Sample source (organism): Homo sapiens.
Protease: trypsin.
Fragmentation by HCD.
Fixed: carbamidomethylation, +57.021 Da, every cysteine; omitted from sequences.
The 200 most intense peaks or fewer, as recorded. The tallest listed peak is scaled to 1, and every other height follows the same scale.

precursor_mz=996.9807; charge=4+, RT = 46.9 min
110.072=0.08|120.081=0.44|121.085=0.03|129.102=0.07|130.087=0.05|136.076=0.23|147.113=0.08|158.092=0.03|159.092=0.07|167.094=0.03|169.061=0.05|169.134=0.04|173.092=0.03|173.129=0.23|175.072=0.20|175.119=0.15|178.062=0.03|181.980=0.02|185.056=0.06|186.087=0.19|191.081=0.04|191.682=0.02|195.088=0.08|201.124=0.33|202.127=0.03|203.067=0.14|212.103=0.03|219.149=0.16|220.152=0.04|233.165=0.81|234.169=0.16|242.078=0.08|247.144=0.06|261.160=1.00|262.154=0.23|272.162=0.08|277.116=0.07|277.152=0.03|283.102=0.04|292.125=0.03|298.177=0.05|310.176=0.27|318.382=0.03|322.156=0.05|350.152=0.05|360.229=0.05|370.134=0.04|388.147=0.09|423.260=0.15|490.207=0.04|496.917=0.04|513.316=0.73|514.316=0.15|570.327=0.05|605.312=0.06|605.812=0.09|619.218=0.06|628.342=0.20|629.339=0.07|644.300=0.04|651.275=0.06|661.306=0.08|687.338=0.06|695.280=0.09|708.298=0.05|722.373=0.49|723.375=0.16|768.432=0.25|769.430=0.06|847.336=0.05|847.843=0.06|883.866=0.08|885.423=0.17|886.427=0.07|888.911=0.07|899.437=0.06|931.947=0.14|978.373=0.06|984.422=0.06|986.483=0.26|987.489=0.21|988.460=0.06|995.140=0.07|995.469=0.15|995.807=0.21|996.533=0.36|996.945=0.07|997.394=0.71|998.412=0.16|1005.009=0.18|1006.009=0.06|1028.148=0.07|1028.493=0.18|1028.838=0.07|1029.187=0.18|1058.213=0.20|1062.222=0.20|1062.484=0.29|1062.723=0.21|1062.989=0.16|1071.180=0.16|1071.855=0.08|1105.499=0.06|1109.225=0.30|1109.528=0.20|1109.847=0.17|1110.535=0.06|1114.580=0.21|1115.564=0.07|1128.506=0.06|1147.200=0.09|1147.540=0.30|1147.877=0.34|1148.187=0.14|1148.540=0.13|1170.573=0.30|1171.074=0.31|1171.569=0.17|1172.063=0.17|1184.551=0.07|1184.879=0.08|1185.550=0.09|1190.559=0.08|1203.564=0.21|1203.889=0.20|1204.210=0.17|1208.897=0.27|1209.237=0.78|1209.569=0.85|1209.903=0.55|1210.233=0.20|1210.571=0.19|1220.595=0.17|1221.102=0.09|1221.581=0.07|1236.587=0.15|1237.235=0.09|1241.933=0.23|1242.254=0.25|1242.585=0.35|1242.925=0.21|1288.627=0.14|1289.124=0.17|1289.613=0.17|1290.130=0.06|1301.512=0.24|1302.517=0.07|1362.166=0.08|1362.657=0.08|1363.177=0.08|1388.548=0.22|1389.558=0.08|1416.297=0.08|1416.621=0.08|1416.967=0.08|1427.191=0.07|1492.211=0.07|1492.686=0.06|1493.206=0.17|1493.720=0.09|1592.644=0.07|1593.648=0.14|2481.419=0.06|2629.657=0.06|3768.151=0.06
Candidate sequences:
- IFVGQDNGAVMEFHVSEDFNKMNFIKTYPAHQNR with an M+1 precursor (more likely than not)
- IFVGQDN(deam)GAVMEFHVSEDFNKMNFIKTYPAHQNR (less likely)
Either deamidation, or the instrument picked a heavier isotope.
Source protein: WD repeat and FYVE domain-containing protein 1 (WDFY1, Q8IWB7)
Location: 83-116
Precursor neutral mass: 3983.894 Da (M+1 peak)
Matched peaks for the first candidate:
- immonium H, 110.072
- immonium F, 120.081
- immonium F M+1, 121.085
- immonium Y, 136.076
- y1-NH3, 158.092
- y1, 175.119
- a2, 233.165
- a2 M+1, 234.169
- b2, 261.160
- b3, 360.229
- y10-NH3++, 605.812
- y6, 722.373
- y6 M+1, 723.375
- y7, 885.423
- y7 M+1, 886.427
- y8, 986.483
- y8 M+1, 987.489
- b18++, 988.460
- y24+++, 995.140
- y24+++ M+1, 995.469
- y24+++ M+2, 995.807
- y16++, 1005.009
- y25+++, 1028.148
- y9, 1114.580
- y29+++, 1147.200
- y29+++ M+1, 1147.540
- y29+++ M+2, 1147.877
- y19++, 1170.573
- y19++ M+1, 1171.074
- y19++ M+2, 1171.569
- y19++ M+3, 1172.063
- y31+++, 1208.897
- y31+++ M+1, 1209.237
- y31+++ M+2, 1209.569
- y31+++ M+3, 1209.903
- y32+++, 1241.933
- y21++, 1288.627
- y21++ M+1, 1289.124
- y22++, 1362.166
- y22++ M+1, 1362.657
- y24++, 1492.211